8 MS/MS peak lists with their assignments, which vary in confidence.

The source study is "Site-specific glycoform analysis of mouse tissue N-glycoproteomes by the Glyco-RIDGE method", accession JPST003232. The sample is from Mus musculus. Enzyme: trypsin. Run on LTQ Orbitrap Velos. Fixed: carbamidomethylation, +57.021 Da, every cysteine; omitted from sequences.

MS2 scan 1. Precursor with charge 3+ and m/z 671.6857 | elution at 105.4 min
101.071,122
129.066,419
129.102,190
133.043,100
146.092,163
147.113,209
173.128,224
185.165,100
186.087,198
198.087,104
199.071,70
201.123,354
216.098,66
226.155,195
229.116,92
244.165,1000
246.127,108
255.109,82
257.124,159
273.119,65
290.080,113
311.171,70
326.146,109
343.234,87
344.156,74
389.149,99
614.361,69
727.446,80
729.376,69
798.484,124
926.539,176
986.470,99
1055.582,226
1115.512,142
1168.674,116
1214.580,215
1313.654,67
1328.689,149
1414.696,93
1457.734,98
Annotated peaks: 147.113 = y1+; 244.165 = y2+; 343.234 = y3+; 614.361 = y5+; 727.446 = y6+; 798.484 = y7+; 926.539 = y8+; 1055.582 = y9+; 1168.674 = y10+; 1328.689 = y11+; 1457.734 = y12+; 729.376 = y12++; 129.066 = b2+; 257.124 = b3+; 344.156 = b4+; 129.102 = y1-H2O+; 226.155 = y2-H2O+; 326.146 = b4-H2O+; 101.071 = a2+; 173.128 = int. SL-CO; 186.087 = int. GQ; 198.087 = int. QS-H2O; 201.123 = int. SL; 216.098 = int. QS; 229.116 = int. VE; 255.109 = int. GQS-H2O; 273.119 = int. GQS; 290.080 = int. EC; 389.149 = int. VEC; 133.043 = C(cam) immonium
Leading candidate: AGQSLVECLEQALRDVPK - 99%
Precursor error: -0.4 ppm
Observed mass: 2012.035 Da

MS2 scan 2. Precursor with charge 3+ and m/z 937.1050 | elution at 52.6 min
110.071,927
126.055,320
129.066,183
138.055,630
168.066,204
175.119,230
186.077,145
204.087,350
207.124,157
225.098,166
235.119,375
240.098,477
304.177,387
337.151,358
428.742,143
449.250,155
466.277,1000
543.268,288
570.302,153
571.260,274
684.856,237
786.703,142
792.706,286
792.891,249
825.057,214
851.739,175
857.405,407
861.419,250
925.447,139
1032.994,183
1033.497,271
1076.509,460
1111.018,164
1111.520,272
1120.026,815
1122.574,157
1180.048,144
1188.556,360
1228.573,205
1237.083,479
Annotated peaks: 175.119 = y1+; 466.277 = y4+; 428.742 = y7++; 570.302 = y10++; 684.856 = y12++; 792.891 = y14++; 861.419 = y15++; 925.447 = y16++; 1032.994 = y18++; 1076.509 = y19++; 1120.026 = y20++; 1188.556 = y21++; 1237.083 = y22++; 825.057 = y22+++; 857.405 = y23+++; 240.098 = b2+; 337.151 = b3+; 571.260 = b5+; 449.250 = y4-NH3+; 1122.574 = y10-NH3+; 1111.018 = y20-H2O++; 1111.520 = y20-NH3++; 1180.048 = y21-NH3++; 1228.573 = y22-NH3++; 543.268 = a5+; 207.124 = int. PH-CO; 225.098 = int. HS; 235.119 = int. PH; 110.071 = H immonium; 1033.497 = y18++ 13C
Leading candidate: [-17.0265]-QQPPHSSSQQHSETQGPEFSRPPPR - 99%
Precursor error: -1.2 ppm
Observed mass: 2808.293 Da

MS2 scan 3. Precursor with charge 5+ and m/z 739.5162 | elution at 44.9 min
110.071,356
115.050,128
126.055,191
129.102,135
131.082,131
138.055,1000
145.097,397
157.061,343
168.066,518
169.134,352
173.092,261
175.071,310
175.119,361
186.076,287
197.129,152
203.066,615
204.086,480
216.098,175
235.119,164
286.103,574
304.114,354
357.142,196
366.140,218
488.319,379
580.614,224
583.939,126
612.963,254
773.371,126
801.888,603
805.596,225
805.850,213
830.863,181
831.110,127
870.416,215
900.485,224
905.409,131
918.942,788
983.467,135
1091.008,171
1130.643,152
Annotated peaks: 175.119 = y1+; 488.319 = y4+; 900.485 = y8+; 773.371 = y13++; 801.888 = y14++; 870.416 = y15++; 580.614 = y15+++; 918.942 = y16++; 612.963 = y16+++; 983.467 = y17++; 1091.008 = y19++; 905.409 = y24+++; 203.066 = b2+; 304.114 = b3+; 286.103 = b3-H2O+; 357.142 = b4-H2O+; 175.071 = a2+; 115.050 = int. GG; 145.097 = int. TA-CO; 173.092 = int. TA; 216.098 = int. SQ; 235.119 = int. PH; 110.071 = H immonium
Leading candidate: SDTATGGECTGHDSHSQEPHGCSNQRPAEDLTVR - 90%
Precursor error: -3.2 ppm
Observed mass: 3692.545 Da

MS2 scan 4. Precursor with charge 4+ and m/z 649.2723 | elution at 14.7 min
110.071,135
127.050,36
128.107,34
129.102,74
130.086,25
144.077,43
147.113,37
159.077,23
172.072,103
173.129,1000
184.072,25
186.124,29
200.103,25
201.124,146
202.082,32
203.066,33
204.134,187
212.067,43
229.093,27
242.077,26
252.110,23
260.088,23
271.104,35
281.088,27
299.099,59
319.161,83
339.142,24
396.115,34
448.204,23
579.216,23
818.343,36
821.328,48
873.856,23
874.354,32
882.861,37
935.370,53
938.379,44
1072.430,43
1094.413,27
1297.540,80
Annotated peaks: 147.113 = y1+; 204.134 = y2+; 319.161 = y3+; 448.204 = y4+; 821.328 = y8+; 935.370 = y9+; 1072.430 = y10+; 818.343 = y15++; 882.861 = y16++; 201.124 = b2+; 1297.540 = b13+; 129.102 = y1-H2O+; 130.086 = y1-NH3+; 186.124 = y2-H2O+; 873.856 = y16-H2O++; 874.354 = y16-NH3++; 938.379 = y17-NH3++; 173.129 = a2+; 144.077 = int. NG-CO; 172.072 = int. NG; 184.072 = int. SN-H2O; 200.103 = int. AQ; 202.082 = int. SN; 203.066 = int. SD; 229.093 = int. NGG; 242.077 = int. GSD-H2O; 252.110 = int. NH; 260.088 = int. GSD; 339.142 = int. SNH; 110.071 = H immonium
Leading candidate: SLNGGSDAQESNHPQHNGDSNEDGK - 90%
Precursor error: -2.3 ppm
Observed mass: 2593.060 Da

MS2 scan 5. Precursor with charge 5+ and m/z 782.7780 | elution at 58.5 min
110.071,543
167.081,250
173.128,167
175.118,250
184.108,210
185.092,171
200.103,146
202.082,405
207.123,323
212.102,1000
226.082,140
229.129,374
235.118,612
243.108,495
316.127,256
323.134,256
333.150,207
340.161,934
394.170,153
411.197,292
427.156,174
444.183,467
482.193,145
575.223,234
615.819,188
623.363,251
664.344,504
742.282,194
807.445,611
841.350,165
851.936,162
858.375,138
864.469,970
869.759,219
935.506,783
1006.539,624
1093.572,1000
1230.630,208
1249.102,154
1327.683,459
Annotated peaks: 175.118 = y1+; 623.363 = y5+; 807.445 = y7+; 864.469 = y8+; 935.506 = y9+; 1006.539 = y10+; 1093.572 = y11+; 1230.630 = y12+; 615.819 = y12++; 1327.683 = y13+; 664.344 = y13++; 202.082 = b2+; 316.127 = b3+; 444.183 = b4+; 575.223 = b5+; 427.156 = b4-NH3+; 858.375 = b8-H2O+; 167.081 = int. PS-H2O; 184.108 = int. PN-CO; 185.092 = int. PS; 200.103 = int. QA; 207.123 = int. PH-CO; 212.102 = int. PN; 235.118 = int. PH; 243.108 = int. NQ; 340.161 = int. PNQ; 411.197 = int. PNQA; 110.071 = H immonium
Leading candidate: NSNQMTTVPNQAQTGGNSHQLSVSTPHSAAGPSPHTLR - 90%
Precursor error: -0.9 ppm
Observed mass: 3908.854 Da

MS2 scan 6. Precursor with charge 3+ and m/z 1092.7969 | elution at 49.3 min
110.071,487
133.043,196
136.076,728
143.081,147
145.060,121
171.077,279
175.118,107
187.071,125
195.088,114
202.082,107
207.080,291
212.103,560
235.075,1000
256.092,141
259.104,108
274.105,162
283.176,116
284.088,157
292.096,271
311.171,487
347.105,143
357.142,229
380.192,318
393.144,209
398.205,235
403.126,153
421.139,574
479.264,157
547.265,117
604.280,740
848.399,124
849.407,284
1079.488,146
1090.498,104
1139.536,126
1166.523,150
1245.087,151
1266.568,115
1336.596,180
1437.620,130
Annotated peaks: 175.118 = y1+; 604.280 = y8+; 235.075 = b2+; 292.096 = b3+; 421.139 = b4+; 1090.498 = y24-H2O++; 171.077 = b2-CH4SO+; 357.142 = b4-CH4SO+; 403.126 = b4-H2O+; 207.080 = a2+; 393.144 = a4+; 202.082 = int. GGS; 256.092 = int. SGE-H2O; 259.104 = int. GGGS; 274.105 = int. SGE; 311.171 = int. PNV; 347.105 = int. GEC; 398.205 = int. PNVS; 110.071 = H immonium; 133.043 = C(cam) immonium
Leading candidate: M[+15.9949]SGECTPNVSVSVSTSHTSM[+15.9949]SGSSSRGGGSGGGR - 55%
Observed mass: 3275.369 Da

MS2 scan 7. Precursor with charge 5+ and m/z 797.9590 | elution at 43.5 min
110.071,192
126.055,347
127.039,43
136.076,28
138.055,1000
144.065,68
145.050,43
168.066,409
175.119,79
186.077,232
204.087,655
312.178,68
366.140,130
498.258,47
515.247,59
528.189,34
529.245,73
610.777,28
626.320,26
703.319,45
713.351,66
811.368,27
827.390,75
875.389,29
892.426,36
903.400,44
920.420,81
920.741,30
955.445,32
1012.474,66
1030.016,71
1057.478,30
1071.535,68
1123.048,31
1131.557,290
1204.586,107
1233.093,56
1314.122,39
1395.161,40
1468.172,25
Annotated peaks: 175.119 = y1+; 312.178 = y2+; 498.258 = y3+; 626.320 = y4+; 713.351 = y5+; 827.390 = y6+; 955.445 = y7+; 1012.474 = y8+; 920.420 = b8+; 1057.478 = b9+; 529.245 = b9++; 610.777 = b10++; 703.319 = b12++; 903.400 = b17++; 892.426 = a8+; 110.071 = H immonium; 136.076 = Y immonium
Leading candidate: TDRQGQSFHYGQTGGQGLSSHQGQTDSQGQNSQWHR - 90%
Precursor error: -0.9 ppm
Observed mass: 3984.759 Da

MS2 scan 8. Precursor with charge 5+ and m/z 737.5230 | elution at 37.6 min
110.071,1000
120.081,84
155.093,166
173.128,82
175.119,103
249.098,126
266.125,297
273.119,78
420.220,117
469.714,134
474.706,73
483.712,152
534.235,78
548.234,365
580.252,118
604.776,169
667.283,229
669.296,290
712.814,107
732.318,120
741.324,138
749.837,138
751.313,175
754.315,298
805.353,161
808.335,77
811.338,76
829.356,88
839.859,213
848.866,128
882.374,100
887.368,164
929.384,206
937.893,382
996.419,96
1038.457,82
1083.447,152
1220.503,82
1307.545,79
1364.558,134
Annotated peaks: 175.119 = y1+; 420.220 = y4+; 580.252 = y5+; 667.283 = y6+; 754.315 = y7+; 882.374 = y8+; 996.419 = y9+; 1083.447 = y10+; 1220.503 = y11+; 1307.545 = y12+; 1364.558 = y13+; 751.313 = y14++; 808.335 = y15++; 887.368 = y17++; 937.893 = y18++; 266.125 = b2+; 829.356 = b8+; 483.712 = b9++; 548.234 = b10++; 604.776 = b11++; 669.296 = b12++; 712.814 = b13++; 741.324 = b14++; 805.353 = b15++; 848.866 = b16++; 929.384 = y18-NH3++; 249.098 = b2-NH3+; 474.706 = b9-H2O++; 732.318 = b14-H2O++; 839.859 = b16-H2O++; 273.119 = int. SGQ; 110.071 = H immonium; 120.081 = F immonium
Leading candidate: HQQGFGSSHELESGQSITSANHGSHSNQSSCSGTR - 99%
Precursor error: -0.4 ppm
Observed mass: 3682.579 Da